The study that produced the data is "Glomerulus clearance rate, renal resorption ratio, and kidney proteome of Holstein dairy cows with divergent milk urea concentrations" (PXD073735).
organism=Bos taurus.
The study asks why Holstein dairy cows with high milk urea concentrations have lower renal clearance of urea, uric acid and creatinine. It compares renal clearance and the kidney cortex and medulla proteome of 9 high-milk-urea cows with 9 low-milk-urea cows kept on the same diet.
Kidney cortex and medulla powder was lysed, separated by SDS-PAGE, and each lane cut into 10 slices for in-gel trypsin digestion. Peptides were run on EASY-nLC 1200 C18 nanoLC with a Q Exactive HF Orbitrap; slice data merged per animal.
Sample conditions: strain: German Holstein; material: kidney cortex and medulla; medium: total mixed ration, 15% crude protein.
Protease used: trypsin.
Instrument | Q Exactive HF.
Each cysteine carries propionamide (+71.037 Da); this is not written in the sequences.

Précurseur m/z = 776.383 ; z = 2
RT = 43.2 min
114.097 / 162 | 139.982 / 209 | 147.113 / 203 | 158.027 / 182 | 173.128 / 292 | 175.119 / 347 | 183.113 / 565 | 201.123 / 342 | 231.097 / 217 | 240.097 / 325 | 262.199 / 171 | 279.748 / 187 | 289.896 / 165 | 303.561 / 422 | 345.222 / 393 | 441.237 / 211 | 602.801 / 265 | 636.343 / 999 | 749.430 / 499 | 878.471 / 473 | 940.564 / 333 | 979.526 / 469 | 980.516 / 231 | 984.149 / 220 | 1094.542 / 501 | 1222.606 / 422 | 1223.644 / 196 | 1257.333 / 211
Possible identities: {"VTEQDTEIYQGIR": "99%"}
Chemical formula: C66H106N18O25; Bond coverage: 9 of 12; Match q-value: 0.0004; Precursor neutral mass: 1550.751 Da; Specificity: one end was not made by the enzyme; Order not fixed by the main ion series: V1-T2, Y9-Q10, G11-I12
Ions assigned: 175.119 = y1 | 345.222 = y3 | 636.343 = y5 | 749.430 = y6 | 878.471 = y7 | 979.526 = y8 | 1094.542 = y9 | 1222.606 = y10 | 201.123 = b2 | 602.801 = y10-H2O²⁺ | 183.113 = b2-H2O | 173.128 = a2 | 231.097 = TE internal